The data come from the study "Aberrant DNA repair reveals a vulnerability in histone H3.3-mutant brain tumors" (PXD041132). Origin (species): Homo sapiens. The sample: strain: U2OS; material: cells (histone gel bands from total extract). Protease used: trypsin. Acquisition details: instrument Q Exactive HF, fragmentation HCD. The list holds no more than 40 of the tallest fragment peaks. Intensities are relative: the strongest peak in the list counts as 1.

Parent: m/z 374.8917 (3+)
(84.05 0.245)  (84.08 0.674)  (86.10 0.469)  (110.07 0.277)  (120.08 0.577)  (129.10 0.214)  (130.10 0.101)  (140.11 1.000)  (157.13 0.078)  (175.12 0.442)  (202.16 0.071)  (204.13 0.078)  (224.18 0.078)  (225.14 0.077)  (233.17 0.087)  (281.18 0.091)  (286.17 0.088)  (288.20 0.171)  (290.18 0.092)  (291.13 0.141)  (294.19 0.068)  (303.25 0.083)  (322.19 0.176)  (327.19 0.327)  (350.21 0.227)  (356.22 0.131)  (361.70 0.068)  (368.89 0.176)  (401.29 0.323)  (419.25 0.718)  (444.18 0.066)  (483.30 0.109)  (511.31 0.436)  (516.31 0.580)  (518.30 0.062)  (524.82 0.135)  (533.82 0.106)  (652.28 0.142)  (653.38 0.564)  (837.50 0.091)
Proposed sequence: TK[Propionyl]K[Propionyl]HDLLR (highly likely)
PTMs: propionylation on K2 and propionylation on K3; Molecular formula: C50H87N15O14; Theoretical neutral mass: 1121.6557 Da; Mass error: -2.2 ppm; Cleavages seen: 7 of 7; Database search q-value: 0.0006; Source protein: Transcriptional adapter 3 (TADA3, O75528); Organism: Homo sapiens
Marked peaks:
(84.05 0.245)[n/a]  (84.08 0.674)[n/a]  (86.10 0.469)[immonium L/I]  (110.07 0.277)[immonium H]  (120.08 0.577)[n/a]  (129.10 0.214)[n/a]  (130.10 0.101)[n/a]  (140.11 1.000)[n/a]  (157.13 0.078)[n/a]  (175.12 0.442)[y1]  (202.16 0.071)[n/a]  (204.13 0.078)[n/a]  (224.18 0.078)[n/a]  (225.14 0.077)[n/a]  (233.17 0.087)[n/a]  (281.18 0.091)[n/a]  (286.17 0.088)[b2]  (288.20 0.171)[y2]  (290.18 0.092)[n/a]  (291.13 0.141)[n/a]  (294.19 0.068)[int K[Propionyl]H-CO]  (303.25 0.083)[n/a]  (322.19 0.176)[int K[Propionyl]H]  (327.19 0.327)[y5^2+]  (350.21 0.227)[n/a]  (356.22 0.131)[n/a]  (361.70 0.068)[b5^2+]  (368.89 0.176)[p-H2O^3+]  (401.29 0.323)[y3]  (419.25 0.718)[y6^2+]  (444.18 0.066)[n/a]  (483.30 0.109)[n/a]  (511.31 0.436)[y7^2+]  (516.31 0.580)[y4]  (518.30 0.062)[n/a]  (524.82 0.135)[n/a]  (533.82 0.106)[n/a]  (652.28 0.142)[n/a]  (653.38 0.564)[y5]  (837.50 0.091)[n/a]